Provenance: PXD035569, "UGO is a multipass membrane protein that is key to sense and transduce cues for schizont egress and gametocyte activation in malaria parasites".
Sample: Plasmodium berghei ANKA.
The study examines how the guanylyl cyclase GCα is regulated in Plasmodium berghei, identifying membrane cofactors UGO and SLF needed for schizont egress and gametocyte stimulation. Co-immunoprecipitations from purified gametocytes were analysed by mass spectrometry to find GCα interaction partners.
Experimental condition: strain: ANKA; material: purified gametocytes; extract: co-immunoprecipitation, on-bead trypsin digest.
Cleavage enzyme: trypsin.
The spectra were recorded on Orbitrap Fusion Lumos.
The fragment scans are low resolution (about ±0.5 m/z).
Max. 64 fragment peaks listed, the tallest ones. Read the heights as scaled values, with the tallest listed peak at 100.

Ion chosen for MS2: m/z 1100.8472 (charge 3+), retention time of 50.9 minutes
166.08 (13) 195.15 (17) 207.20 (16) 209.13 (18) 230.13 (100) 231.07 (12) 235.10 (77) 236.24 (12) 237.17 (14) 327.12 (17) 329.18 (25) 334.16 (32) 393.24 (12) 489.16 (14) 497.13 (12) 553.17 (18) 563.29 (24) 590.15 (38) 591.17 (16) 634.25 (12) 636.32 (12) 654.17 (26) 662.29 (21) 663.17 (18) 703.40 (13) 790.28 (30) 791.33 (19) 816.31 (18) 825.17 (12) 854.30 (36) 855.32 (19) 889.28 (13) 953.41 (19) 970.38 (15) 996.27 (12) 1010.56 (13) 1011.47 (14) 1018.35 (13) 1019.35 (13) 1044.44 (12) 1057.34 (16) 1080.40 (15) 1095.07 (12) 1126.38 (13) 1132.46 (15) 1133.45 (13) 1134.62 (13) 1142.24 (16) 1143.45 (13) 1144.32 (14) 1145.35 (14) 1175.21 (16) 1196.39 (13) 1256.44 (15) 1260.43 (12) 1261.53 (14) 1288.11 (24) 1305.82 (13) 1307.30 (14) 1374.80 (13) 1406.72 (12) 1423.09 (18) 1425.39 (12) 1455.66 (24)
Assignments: b2 at 230.13, b3 at 329.18, y3 at 393.24, y4 at 553.17, b5 at 563.29, y5 at 654.17, b6 at 662.29, b7 at 825.17, y7 at 854.30, y7 iso1 at 855.32, y8 at 953.41, b9 at 1057.34, precursor-H2O^3 at 1095.07, b10-H2O at 1126.38, b10 at 1144.32, y10 at 1196.39, b24^2 at 1374.80, y12 at 1425.39
Sequences that fit:
#1 TQVPHVYTMSPTKEEM(ox)TQNEVSITC(cam)M(ox)VK (confidence 0.85)
#2 TQVPHVYTM(ox)SPTKEEMTQNEVSITC(cam)M(ox)VK (confidence 0.10)
The fragments leave the site open.
Modifications: oxidation on M16, carbamidomethylation on C25 and oxidation on M26
Chemical formula: C138H226N36O49S4
Theoretical neutral mass: 3299.5182 Da
Error: +0.5 ppm
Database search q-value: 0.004
Precursor neutral mass: 3299.520 Da
Order not shown by the fragments: T1-Q2, P4-H5, T8-M9, P11-M16, T17-Q18, N19-E20, S22-I23, M26-K28